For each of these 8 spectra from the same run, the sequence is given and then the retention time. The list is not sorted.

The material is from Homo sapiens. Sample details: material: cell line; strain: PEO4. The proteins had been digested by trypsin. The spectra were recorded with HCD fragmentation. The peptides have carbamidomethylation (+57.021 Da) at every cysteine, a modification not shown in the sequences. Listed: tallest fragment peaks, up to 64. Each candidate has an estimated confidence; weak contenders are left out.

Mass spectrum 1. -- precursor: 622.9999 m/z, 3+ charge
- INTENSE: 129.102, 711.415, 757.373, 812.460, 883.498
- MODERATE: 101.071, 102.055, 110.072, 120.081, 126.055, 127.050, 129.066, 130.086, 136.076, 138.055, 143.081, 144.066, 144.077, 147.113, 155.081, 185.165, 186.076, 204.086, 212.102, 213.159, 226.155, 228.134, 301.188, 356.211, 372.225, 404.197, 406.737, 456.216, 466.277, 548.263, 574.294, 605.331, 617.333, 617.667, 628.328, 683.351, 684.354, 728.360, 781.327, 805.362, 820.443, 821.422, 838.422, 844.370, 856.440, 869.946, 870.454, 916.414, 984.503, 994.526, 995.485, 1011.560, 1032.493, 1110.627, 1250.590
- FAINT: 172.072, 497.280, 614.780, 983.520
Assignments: y(1) +K = 147.113 | y(3) +GP = 301.188 | y(4) +A = 372.225 | y(7) +PNK = 711.415 | y(7)^2 = 356.211 | y(8) +T = 812.460 | y(8)^2 = 406.737 | y(9) +A = 883.498 | y(10) +Q = 1011.560 | y(11) +V = 1110.627 | y(16)^2 = 821.422 | y(17)^2 +P = 869.946 | b(2) +KP = 226.155 | b(6) = 628.328 | b(7) +E = 757.373 | b(8) +V = 856.440 | b(9) +Q = 984.503 | y(1)-H2O = 129.102 | y(1)-NH3 = 130.086 | y(10)-NH3 = 994.526 | y(10)-H2O^2 = 497.280 | b(8)-H2O = 838.422 | precursor-NH3^3 = 617.333 | int(AG) = 129.066 | int(GP) = 155.081 | int(PN) = 212.102 | int(VQ) = 228.134 | Q immonium = 101.071 | E immonium = 102.055 | precursor-NH3^3 13C = 617.667 | y(17)^2 13C = 870.454
ID: KPSVSEEVQATPNKAGPK
Match confidence: very strong, 99%
tR = 70.6 min

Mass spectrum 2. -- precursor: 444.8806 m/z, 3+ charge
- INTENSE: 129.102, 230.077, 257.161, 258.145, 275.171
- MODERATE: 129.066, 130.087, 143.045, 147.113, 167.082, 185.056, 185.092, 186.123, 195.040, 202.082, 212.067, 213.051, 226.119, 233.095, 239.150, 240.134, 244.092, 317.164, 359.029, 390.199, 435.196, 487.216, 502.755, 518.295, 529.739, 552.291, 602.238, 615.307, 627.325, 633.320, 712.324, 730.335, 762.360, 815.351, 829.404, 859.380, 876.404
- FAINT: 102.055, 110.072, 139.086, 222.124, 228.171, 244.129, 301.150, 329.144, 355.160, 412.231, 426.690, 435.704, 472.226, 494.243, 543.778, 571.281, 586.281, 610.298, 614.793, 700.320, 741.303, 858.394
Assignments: y(1) +K = 147.113 | y(2) +Q = 275.171 | y(3) +D = 390.199 | y(4) +K = 518.295 | y(5) +D = 633.320 | y(5)^2 = 317.164 | y(6) +E = 762.360 | y(7) +N = 876.404 | y(8)^2 +K = 502.755 | y(9)^2 +V = 552.291 | b(2) +DN = 230.077 | b(3) +V = 329.144 | b(5) +KN = 571.281 | b(6) +E = 700.320 | b(7) +D = 815.351 | b(8)^2 +K = 472.226 | b(9)^2 +D = 529.739 | y(1)-H2O = 129.102 | y(1)-NH3 = 130.087 | y(2)-H2O = 257.161 | y(2)-NH3 = 258.145 | y(5)-H2O = 615.307 | y(7)-H2O = 858.394 | y(7)-NH3 = 859.380 | y(8)-NH3^2 = 494.243 | y(9)-NH3^2 = 543.778 | b(2)-H2O = 212.067 | b(2)-NH3 = 213.051 | a(2) = 202.082 | a(3) = 301.150 | int(VK) = 228.171 | int(NE) = 244.092 | int(DK) = 244.129 | int(KNED) = 487.216 | E immonium = 102.055
ID: DNVKNEDKDQK
Match confidence: strong, 90%
tR = 10.7 min

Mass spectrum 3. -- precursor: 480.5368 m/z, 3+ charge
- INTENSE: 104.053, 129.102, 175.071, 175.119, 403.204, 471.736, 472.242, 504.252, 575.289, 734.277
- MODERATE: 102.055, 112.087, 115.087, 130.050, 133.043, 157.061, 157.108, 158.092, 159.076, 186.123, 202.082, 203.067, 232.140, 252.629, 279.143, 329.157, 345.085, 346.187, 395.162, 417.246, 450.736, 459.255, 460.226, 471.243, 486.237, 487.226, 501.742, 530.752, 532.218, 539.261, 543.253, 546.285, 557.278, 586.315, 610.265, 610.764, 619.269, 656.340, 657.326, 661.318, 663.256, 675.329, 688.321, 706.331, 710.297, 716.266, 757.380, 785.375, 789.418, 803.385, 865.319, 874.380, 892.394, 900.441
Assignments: y(1) +R = 175.119 | y(2) +G = 232.140 | y(3) +N = 346.187 | y(4) +G = 403.204 | y(5) +T = 504.252 | y(5)^2 = 252.629 | y(6) +A = 575.289 | y(7) +M = 706.331 | y(9) +GE = 892.394 | y(11)^2 +GK = 539.261 | y(12)^2 +C = 619.269 | b(2) +DS = 203.067 | b(7) = 734.277 | b(8) +M = 865.319 | y(1)-H2O = 157.108 | y(1)-NH3 = 158.092 | y(3)-NH3 = 329.157 | y(5)-H2O = 486.237 | y(5)-NH3 = 487.226 | y(6)-H2O = 557.278 | y(6)-H2O^2 = 279.143 | y(7)-H2O = 688.321 | y(9)-H2O = 874.380 | y(10)-H2O^2 = 501.742 | y(12)-H2O^2 = 610.265 | y(12)-NH3^2 = 610.764 | b(3)-H2O = 345.085 | b(7)-H2O = 716.266 | a(2) = 175.071 | int(TG) = 159.076 | int(GK) = 186.123 | E immonium = 102.055 | M immonium = 104.053 | R-NH3 immonium = 112.087 | C(cam) immonium = 133.043
ID: DSCGKGEMATGNGR
Match confidence: very strong, 99%
tR = 27.1 min

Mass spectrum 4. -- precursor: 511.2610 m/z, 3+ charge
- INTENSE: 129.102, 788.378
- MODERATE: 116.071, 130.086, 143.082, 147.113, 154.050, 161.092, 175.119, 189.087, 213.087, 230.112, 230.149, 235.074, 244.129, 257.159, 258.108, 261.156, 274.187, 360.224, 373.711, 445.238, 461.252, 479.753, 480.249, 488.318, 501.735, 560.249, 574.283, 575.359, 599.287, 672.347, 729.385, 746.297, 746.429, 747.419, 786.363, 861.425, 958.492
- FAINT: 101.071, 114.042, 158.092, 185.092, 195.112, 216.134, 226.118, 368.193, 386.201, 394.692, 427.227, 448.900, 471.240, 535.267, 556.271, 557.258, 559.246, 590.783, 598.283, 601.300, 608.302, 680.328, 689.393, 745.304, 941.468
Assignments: y(1) +K = 147.113 | y(2) +N = 261.156 | y(3) +V = 360.224 | y(4) +K = 488.318 | y(6) +NS = 689.393 | y(7)^2 +G = 373.711 | y(9) +PN(deam) = 958.492 | y(9)^2 = 479.753 | y(11)^2 +QE = 608.302 | y(12)^2 +K = 672.347 | b(2) +ST = 189.087 | b(4) +KQ = 445.238 | b(5) +E = 574.283 | b(7) +PN(deam) = 786.363 | y(1)-H2O = 129.102 | y(1)-NH3 = 130.086 | y(2)-NH3 = 244.129 | y(7)-NH3 = 729.385 | y(9)-NH3 = 941.468 | y(9)-NH3^2 = 471.240 | y(10)-H2O^2 = 535.267 | b(4)-H2O = 427.227 | b(5)-H2O = 556.271 | b(5)-NH3 = 557.258 | a(2) = 161.092 | int(PN(deam)-CO) = 185.092 | int(PN(deam)) = 213.087 | int(SK) = 216.134 | int(QE-CO) = 230.112 | int(TK) = 230.149 | int(KQ) = 257.159 | int(QE) = 258.108 | int(KQE-H2O) = 368.193 | int(KQE) = 386.201 | Q immonium = 101.071
ID: STKQEPN(deam)GNSKVNK
Match confidence: very strong, 99%
tR = 20.0 min

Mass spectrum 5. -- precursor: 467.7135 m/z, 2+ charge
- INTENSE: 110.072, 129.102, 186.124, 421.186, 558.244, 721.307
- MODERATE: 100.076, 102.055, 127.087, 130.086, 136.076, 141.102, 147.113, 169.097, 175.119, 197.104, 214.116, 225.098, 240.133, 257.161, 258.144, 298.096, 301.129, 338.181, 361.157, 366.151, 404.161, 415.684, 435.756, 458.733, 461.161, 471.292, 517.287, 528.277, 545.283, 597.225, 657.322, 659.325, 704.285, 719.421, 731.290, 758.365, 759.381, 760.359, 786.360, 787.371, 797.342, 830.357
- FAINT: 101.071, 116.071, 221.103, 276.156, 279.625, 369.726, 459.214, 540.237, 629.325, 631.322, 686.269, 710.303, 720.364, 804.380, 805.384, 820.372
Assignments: y(1) +K = 147.113 | y(3) +CN = 421.186 | y(4) +H = 558.244 | y(4)^2 = 279.625 | y(5) +Y = 721.307 | y(5)^2 = 361.157 | y(6) +V = 820.372 | b(2) +NV = 214.116 | y(1)-H2O = 129.102 | y(1)-NH3 = 130.086 | y(3)-NH3 = 404.161 | y(4)-H2O = 540.237 | y(5)-NH3 = 704.285 | a(2) = 186.124 | int(HC) = 298.096 | int(YH) = 301.129 | int(YHC) = 461.161 | H immonium = 110.072 | Y immonium = 136.076
ID: NVYHCNK
Match confidence: very strong, 99%
tR = 19.9 min

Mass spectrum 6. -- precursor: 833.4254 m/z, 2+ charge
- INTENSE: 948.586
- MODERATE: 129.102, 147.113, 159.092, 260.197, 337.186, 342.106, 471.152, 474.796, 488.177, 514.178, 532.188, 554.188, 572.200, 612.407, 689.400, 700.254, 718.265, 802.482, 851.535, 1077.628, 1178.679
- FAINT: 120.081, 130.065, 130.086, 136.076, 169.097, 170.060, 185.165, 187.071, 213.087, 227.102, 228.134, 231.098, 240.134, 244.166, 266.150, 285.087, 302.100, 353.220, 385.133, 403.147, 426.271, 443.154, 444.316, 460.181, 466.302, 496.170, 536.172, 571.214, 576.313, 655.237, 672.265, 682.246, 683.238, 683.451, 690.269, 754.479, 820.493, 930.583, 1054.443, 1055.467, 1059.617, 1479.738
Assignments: y(1) +K = 147.113 | y(2) +L = 260.197 | y(4) +AL = 444.316 | y(6) +PA = 612.407 | y(7) +A = 683.451 | y(8) +A = 754.479 | y(9) +P = 851.535 | y(9)^2 = 426.271 | y(10) +P = 948.586 | y(10)^2 = 474.796 | y(11) +E = 1077.628 | y(12) +T = 1178.679 | b(4) = 488.177 | b(6) +TE = 718.265 | b(10) = 1054.443 | y(1)-H2O = 129.102 | y(1)-NH3 = 130.086 | y(11)-H2O = 1059.617 | b(2)-NH3 = 285.087 | b(3)-NH3 = 342.106 | b(4)-NH3 = 471.152 | b(5)-H2O = 571.214 | b(5)-NH3 = 572.200 | b(6)-H2O = 700.254 | a(4) = 460.181 | a(6) = 690.269 | int(PA) = 169.097 | int(GE) = 187.071 | int(ET-H2O) = 213.087 | int(EP) = 227.102 | int(ET) = 231.098 | int(PAA) = 240.134 | int(PPA) = 266.150 | int(N(deam)GE) = 302.100 | int(PPAA) = 337.186 | int(PAAL) = 353.220 | int(N(deam)GET) = 403.147 | int(PAALL) = 466.302 | W immonium = 159.092
ID: WN(deam)GETEPPAAPAALLK
Match confidence: very strong, 99%
tR = 202.2 min

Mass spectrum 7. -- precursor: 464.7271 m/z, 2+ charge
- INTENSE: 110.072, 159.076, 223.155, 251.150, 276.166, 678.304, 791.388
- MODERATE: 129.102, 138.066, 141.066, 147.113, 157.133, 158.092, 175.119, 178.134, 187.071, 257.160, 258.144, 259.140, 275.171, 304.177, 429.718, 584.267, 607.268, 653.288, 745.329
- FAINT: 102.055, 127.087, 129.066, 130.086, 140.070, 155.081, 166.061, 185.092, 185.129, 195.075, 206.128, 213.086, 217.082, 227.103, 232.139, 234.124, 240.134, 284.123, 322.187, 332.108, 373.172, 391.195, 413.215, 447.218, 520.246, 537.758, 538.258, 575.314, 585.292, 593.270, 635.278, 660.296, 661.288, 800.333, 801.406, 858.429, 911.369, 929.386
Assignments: y(1) +R = 175.119 | y(2) +T = 276.166 | y(3) +D = 391.195 | y(5) +SE = 607.268 | y(6) +A = 678.304 | y(7) +L = 791.388 | b(2) +HL = 251.150 | b(3) +A = 322.187 | b(5) +SE = 538.258 | b(6) +D = 653.288 | y(1)-NH3 = 158.092 | y(2)-NH3 = 259.140 | y(6)-H2O = 660.296 | b(3)-H2O = 304.177 | b(6)-H2O = 635.278 | a(2) = 223.155 | int(AS-H2O) = 141.066 | int(LA-CO) = 157.133 | int(AS) = 159.076 | int(LA) = 185.129 | int(SE) = 217.082 | int(SED) = 332.108 | E immonium = 102.055 | H immonium = 110.072
ID: HLASEDTR
Match confidence: very strong, 99%
tR = 22.6 min

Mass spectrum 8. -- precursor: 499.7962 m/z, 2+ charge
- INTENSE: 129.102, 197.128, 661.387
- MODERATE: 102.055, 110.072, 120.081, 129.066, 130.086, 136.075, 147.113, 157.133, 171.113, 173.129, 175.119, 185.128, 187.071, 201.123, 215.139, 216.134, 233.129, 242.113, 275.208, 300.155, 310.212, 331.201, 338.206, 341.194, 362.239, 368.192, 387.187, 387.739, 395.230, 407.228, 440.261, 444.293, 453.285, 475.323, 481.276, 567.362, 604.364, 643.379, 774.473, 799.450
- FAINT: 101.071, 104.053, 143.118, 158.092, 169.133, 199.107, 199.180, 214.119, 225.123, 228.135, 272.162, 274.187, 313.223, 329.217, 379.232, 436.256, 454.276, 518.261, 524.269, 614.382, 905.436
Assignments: y(1) +K = 147.113 | y(2) +K = 275.208 | y(3) +S = 362.239 | y(4) +I = 475.323 | y(5) +E = 604.364 | y(6) +G = 661.387 | y(6)^2 = 331.201 | y(7) +I = 774.473 | y(7)^2 = 387.739 | b(2) +(pyro)-QI = 225.123 | b(3) +I = 338.206 | b(4) +G = 395.230 | b(5) +E = 524.269 | y(1)-H2O = 129.102 | y(1)-NH3 = 130.086 | y(6)-H2O = 643.379 | y(7)-NH3^2 = 379.232 | a(2) = 197.128 | a(3) = 310.212 | int(IG-CO) = 143.118 | int(IG) = 171.113 | int(IS-CO) = 173.129 | int(GE) = 187.071 | int(IS) = 201.123 | int(SK) = 216.134 | int(IGE) = 300.155 | int(ISK) = 329.217 | int(GEIS) = 387.187 | Q immonium = 101.071 | E immonium = 102.055
ID: (pyro)-QIIGEISKK
Match confidence: very strong, 99%
tR = 130.6 min